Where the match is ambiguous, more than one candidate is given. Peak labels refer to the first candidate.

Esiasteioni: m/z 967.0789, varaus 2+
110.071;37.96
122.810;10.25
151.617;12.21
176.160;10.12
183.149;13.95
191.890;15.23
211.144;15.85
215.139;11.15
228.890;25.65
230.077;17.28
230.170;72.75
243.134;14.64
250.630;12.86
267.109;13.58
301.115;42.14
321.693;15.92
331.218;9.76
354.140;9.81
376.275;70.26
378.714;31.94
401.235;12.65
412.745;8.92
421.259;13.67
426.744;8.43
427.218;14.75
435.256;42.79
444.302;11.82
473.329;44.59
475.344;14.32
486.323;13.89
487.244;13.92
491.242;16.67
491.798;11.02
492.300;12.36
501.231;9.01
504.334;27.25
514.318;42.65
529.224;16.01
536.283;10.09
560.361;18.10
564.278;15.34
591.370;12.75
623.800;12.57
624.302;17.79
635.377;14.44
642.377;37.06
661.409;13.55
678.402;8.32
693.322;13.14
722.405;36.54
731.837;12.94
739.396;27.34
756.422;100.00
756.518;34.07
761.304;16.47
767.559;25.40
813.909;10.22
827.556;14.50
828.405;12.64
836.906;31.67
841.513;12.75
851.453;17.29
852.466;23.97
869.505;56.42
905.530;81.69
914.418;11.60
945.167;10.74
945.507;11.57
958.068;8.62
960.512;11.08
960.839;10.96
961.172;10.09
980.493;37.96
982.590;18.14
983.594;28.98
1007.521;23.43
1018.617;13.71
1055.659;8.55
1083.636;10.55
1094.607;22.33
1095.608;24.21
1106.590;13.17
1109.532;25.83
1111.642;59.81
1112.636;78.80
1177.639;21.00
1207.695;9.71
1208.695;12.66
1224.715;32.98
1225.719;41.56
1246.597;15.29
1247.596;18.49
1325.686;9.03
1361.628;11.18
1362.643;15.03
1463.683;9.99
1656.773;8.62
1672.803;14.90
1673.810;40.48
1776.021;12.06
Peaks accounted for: y1+ +K(tmt) (376.275) | y2+ +V (475.344) | y5+ +PAI (756.518) | y6+ +A (827.556) | y8+ +EV (1055.659) | b1+ +(tmt)-T (331.218) | b2+ +I (444.302) | b3+ +F (591.370) | b4+ +S (678.402) | b7+ +AEE (1007.521) | b8+ +V (1106.590) | b9+ +A (1177.639) | precursor-H2O++ (958.068) | cleaved tag (230.170)
Ranking:
1) (tmt)-TIFSAEEVAPAIVK(tmt) (90%)
Modified residues: a TMT 6/10/11-plex tag on the N-terminus and a TMT 6/10/11-plex tag on K14
Formula: C84[13C]8H151N17[15N]2O25
Matched intensity: 15%
Protein: YxjI (BWR10_04515, A0A2A5L6T7)
Protein's organism: Lacticaseibacillus rhamnosus
Neutral mass: 1932.143 Da

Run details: In terms of species, the sample is from Lacticaseibacillus rhamnosus. Recorded for this sample: strain: BS-Pro-8 (KCTC 15876BP); material: bacterial vesicles (extracellular vesicles and cell-derived vesicles, pooled); method: TMT 6-plex, nano-LC C18, Orbitrap Exploris 480; tmt channels: extracellular vesicles and cell-derived vesicles. Peptides were produced with trypsin as the protease. The technique used to fragment the peptides was HCD.